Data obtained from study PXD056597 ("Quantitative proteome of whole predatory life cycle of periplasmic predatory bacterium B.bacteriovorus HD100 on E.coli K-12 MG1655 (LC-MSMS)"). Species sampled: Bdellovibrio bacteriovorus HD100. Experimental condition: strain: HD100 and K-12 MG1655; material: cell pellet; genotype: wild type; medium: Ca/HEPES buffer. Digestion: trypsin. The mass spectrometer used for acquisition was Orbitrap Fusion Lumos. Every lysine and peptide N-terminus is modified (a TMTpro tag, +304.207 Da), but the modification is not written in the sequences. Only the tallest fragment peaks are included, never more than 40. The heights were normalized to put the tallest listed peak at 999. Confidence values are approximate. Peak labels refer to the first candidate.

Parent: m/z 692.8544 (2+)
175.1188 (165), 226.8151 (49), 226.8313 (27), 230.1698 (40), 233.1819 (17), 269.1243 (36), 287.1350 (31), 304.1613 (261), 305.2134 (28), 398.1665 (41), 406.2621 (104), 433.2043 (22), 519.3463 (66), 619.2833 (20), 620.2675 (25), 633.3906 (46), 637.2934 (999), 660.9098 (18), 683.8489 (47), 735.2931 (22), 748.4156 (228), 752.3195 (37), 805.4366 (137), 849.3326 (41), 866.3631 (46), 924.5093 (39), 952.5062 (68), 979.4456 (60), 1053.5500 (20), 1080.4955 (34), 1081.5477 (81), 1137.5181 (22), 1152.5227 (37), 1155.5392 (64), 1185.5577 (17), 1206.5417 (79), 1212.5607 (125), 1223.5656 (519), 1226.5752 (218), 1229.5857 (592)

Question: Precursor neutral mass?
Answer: 1383.694 Da, calculated as (m/z − 1.00728) × 2.

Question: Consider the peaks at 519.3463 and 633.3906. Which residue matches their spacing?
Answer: gap=114.0443; residue=asparagine (N); residue mass=114.0429

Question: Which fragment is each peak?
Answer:
y1+ 175.12
y2+ 304.16
y3+ 433.20
y5+ 637.29
y6+ 752.32
y7+ 866.36
y8+ 979.45
b1+ 406.26
b2+ 519.35
b3+ 633.39
b4+ 748.42
b5+ 805.44
b6+ 952.51
b7+ 1081.55
y2-NH3+ 287.14
y5-H2O+ 619.28
y5-NH3+ 620.27
y6-NH3+ 735.29
y7-NH3+ 849.33
a6+ 924.51
a7+ 1053.55
precursor-H2O++ 683.85
whole tag 305.21

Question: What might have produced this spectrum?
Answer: TINDGFEER
ID confidence: 99%